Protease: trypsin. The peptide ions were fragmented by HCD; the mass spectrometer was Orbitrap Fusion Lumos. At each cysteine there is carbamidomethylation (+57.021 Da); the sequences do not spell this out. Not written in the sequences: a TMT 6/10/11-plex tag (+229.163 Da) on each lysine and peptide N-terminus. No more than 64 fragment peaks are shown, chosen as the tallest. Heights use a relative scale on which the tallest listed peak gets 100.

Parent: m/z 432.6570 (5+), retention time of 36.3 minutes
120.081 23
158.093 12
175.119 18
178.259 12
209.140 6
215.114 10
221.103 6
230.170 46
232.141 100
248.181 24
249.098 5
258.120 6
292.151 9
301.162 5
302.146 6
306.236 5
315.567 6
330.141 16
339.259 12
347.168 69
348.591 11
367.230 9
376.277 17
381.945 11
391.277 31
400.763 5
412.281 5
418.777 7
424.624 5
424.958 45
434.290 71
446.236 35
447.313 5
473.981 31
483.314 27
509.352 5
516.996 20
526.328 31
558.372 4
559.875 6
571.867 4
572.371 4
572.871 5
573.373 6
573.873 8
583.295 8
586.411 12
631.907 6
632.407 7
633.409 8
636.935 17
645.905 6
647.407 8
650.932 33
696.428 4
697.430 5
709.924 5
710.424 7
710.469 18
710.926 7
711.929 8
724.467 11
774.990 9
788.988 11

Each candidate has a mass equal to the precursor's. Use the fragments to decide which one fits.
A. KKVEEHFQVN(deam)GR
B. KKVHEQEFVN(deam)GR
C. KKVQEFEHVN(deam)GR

KKVQEFEHVN(deam)GR (C). Matching the b and y ions to the spectrum gives 6 for A, 6 for B and 16 for C.

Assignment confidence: high
Matched peaks:
232.141 y2
434.290 b5+++
347.168 y3
230.170 cleaved tag
446.236 y4
650.932 b5++
391.277 b4+++
526.328 b7+++
483.314 b6+++
120.081 immonium F
175.119 y1
330.141 y3-NH3
586.411 b4++
158.093 y1-NH3
724.467 b6++
788.988 b7++
348.591 b3+++
215.114 y2-NH3
292.151 y5++
583.295 y5
315.567 b2+++